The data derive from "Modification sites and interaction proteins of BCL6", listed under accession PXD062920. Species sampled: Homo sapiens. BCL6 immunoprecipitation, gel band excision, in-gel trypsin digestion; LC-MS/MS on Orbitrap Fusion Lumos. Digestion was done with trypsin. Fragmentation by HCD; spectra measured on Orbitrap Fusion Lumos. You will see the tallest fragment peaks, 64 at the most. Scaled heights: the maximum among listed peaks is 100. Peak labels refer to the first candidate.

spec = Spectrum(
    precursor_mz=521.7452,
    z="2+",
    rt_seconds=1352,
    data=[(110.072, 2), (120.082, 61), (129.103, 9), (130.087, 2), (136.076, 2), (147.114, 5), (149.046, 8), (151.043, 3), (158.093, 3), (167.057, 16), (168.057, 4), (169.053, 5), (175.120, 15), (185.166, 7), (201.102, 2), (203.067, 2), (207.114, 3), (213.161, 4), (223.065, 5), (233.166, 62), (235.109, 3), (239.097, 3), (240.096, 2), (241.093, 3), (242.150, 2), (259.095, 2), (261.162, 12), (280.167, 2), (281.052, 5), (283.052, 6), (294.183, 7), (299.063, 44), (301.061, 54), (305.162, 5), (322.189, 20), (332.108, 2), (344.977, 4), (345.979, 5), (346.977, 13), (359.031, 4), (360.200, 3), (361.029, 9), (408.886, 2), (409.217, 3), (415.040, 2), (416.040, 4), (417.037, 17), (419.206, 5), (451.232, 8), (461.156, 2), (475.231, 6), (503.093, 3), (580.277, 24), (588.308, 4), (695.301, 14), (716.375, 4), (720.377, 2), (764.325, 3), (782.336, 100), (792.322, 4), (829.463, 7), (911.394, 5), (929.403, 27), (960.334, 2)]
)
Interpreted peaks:
y1 +R	175.120
y2 +F	322.189
y3 +E	451.232
y4 +E	580.277
y5 +D	695.301
y6 +S	782.336
y7 +F	929.403
b2 +LF	261.162
y1-NH3	158.093
y2-NH3	305.162
y6-H2O	764.325
y7-H2O	911.394
a2	233.166
internal SD	203.067
internal FS-CO	207.114
internal FS	235.109
internal EE	259.095
internal SDE	332.108
internal SDEE	461.156
F immonium	120.082
Best candidate: LFSDEEFR [high]
Modifications: none
Precursor mass error: -0.8 ppm
Bond coverage: 7 of 7
Precursor neutral mass: 1041.476 Da
Stretches of unproven order: none